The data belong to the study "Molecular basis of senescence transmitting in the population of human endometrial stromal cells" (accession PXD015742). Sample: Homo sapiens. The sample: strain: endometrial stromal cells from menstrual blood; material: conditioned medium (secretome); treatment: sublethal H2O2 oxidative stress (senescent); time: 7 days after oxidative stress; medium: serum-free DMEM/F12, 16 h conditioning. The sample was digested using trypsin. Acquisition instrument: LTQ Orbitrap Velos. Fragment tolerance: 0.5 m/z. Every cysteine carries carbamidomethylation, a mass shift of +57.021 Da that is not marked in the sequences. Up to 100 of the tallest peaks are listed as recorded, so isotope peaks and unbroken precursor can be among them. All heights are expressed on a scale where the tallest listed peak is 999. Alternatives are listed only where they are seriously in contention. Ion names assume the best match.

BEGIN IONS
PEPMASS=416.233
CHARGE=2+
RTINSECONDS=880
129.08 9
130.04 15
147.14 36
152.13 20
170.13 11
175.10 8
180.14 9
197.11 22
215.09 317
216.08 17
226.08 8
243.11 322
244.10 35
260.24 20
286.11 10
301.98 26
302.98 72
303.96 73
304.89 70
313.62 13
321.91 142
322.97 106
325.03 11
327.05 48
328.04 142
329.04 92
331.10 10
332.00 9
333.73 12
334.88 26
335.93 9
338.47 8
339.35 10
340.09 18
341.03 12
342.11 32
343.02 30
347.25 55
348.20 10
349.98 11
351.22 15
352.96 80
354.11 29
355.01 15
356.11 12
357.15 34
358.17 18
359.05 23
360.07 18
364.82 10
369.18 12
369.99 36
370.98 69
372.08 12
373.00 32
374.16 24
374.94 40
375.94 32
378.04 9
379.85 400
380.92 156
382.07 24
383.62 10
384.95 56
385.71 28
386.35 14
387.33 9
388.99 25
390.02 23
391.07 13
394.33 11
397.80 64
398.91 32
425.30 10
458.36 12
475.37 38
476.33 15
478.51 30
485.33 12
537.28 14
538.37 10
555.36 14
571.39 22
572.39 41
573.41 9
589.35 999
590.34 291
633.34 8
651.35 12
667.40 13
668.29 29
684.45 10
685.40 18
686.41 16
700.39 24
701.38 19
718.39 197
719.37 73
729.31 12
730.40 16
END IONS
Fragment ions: 147.14: y_1 | 347.25: y_3 | 475.37: y_4 | 589.35: y_5 | 718.39: y_6 | 243.11: b_2 | 357.15: b_3 | 571.39: y_5-18 | 700.39: y_6-18 | 668.29: b_6-17 | 215.09: a_2 | 476.33: y_4 isotope | 590.34: y_5 isotope | 719.37: y_6 isotope
Candidate peptides:
- LENQSLK (confidence 85%)
Stretches of unproven order: S5-L6